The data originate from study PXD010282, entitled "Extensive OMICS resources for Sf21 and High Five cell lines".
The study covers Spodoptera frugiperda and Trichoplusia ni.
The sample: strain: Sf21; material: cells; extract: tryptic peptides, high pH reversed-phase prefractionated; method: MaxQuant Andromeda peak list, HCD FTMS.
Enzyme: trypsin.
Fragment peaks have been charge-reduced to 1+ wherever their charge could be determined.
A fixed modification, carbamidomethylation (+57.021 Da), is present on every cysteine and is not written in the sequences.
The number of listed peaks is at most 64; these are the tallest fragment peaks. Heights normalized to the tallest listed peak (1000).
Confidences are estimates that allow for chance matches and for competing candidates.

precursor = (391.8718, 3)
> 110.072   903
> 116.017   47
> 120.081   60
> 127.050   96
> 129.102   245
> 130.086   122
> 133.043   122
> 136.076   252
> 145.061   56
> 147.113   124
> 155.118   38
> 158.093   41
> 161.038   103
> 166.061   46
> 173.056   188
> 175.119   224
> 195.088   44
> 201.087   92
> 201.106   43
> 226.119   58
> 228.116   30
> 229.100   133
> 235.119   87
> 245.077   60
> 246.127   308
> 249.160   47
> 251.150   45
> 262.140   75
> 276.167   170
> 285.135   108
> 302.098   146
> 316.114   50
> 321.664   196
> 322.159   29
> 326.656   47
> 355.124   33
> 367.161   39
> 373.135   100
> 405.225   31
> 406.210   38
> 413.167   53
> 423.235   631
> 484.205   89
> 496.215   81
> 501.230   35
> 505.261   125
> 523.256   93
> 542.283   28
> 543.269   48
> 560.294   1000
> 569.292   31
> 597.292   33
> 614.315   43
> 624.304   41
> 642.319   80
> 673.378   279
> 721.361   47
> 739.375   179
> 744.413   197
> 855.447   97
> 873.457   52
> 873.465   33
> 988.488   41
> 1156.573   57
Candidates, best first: {"KGDEALHFTR": "99%"}
Cleavages seen: 9 of 9
Observed mass: 1172.594 Da
Residues the ladder does not order: none
Annotation:
ion	m/z
H immonium	110.072
F immonium	120.081
internal GD-CO	145.061
y1-NH3	158.093
internal GD	173.056
y1	175.119
internal EA	201.087
internal DE	245.077
internal LH	251.150
y2	276.167
internal HF	285.135
internal GDE	302.098
internal DEA	316.114
internal GDEA	373.135
y3-H2O	405.225
y3-NH3	406.210
b4-NH3	413.167
y3	423.235
b5-NH3	484.205
b5	501.230
y9 2+	523.256
y4-H2O	542.283
y4-NH3	543.269
y4	560.294
b6-NH3	597.292
b6	614.315
y5	673.378
y6	744.413
y7-H2O	855.447
y7	873.457
y8	988.488